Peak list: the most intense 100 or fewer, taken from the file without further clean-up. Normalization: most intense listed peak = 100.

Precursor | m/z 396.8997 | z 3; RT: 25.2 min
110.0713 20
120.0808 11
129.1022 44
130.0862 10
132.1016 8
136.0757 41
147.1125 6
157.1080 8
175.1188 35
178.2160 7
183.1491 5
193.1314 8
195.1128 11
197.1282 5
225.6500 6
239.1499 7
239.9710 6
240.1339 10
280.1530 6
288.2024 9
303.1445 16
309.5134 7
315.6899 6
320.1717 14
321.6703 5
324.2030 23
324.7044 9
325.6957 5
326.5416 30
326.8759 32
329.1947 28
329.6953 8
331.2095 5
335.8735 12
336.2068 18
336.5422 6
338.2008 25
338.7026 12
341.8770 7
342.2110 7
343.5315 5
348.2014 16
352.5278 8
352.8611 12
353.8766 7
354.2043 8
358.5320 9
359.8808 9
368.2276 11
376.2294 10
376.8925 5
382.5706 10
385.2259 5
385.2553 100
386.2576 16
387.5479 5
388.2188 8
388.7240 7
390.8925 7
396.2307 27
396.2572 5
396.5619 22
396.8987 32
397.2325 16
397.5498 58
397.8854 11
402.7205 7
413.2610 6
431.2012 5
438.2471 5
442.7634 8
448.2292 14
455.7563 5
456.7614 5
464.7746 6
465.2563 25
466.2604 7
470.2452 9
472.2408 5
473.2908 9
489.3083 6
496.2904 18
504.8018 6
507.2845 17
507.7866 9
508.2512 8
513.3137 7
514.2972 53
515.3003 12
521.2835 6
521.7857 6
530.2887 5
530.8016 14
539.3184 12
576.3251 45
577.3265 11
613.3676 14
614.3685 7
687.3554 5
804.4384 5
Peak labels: y3 at 385.2553, y4 at 514.2972, b4 at 576.3251, immonium Y at 136.0757, y1 at 175.1188, precursor+++ at 396.8987, b5-H2O++ at 329.1947, b5++ at 338.2008, y4-H2O at 496.2904, y3 M+1 at 386.2576, precursor+++ M+1 at 397.2325, b2-NH3 at 303.1445, y5 at 613.3676, b3 at 448.2292, b2 at 320.1717, y4 M+1 at 515.3003, b5++ M+1 at 338.7026, b4 M+1 at 577.3265, y3-NH3 at 368.2276, y2 at 288.2024, b5-H2O++ M+1 at 329.6953, y1-H2O at 157.1080, y3++ at 193.1314, precursor-H2O+++ at 390.8925, y5 M+1 at 614.3685, b6++ at 402.7205, y8++ at 513.3137, b4-NH3++ at 280.1530, y8-NH3++ at 504.8018, RQK internal at 413.2610, b6 at 804.4384, b3-NH3 at 431.2012
Suggested sequence: YRQKVEPLR
Confidence: 0.99
Modifications: none; Formula: C53H89N17O14; Mass error: -0.2 ppm; Matched intensity: 45%; Species: Homo sapiens; Measured neutral mass: 1187.677 Da

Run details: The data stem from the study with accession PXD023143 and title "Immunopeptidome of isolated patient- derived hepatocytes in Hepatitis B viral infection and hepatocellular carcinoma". The analysed material came from Homo sapiens. No protease was added before measurement. Spectra from Orbitrap Fusion Lumos, fragmentation method HCD.